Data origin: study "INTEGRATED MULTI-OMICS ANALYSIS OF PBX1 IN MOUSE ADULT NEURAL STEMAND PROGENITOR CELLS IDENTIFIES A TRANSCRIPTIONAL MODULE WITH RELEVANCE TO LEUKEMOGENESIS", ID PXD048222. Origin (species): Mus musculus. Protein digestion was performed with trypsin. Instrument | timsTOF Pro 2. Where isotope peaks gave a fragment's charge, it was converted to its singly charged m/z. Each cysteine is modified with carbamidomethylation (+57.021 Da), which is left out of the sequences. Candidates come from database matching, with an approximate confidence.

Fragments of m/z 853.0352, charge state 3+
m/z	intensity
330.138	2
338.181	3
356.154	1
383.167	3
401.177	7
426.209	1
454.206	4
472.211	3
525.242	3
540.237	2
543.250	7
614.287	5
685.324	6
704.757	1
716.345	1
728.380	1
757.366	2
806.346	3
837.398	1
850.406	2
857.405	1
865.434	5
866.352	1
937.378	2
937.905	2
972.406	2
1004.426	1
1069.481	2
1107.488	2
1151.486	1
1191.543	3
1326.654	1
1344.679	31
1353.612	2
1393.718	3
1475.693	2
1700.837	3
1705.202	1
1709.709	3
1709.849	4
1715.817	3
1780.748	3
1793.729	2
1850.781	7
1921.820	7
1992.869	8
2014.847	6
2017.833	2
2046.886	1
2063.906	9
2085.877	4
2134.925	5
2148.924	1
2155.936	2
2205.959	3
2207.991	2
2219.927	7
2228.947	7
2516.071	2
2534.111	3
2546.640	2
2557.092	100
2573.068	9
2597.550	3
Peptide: GGGSAAAAAAAAASGGAGSDNSVEHSDYR, carrying a sodium ion in place of a proton (+21.982 Da) at an undetermined site
Certainty: tentative, 40%
Other possibilities: another sequence or form (tentative, 60%)
Identified fragments:
330.138,b5
338.181,y2
383.167,b6-H2O
401.177,b6
454.206,b7-H2O
472.211,b7
525.242,b8-H2O
540.237,y4
543.250,b8
614.287,b9
685.324,b10
806.346,y6
972.406,y20^2+
2014.847,y21
2017.833,b25
2085.877,y22
2219.927,b27
2557.092,parent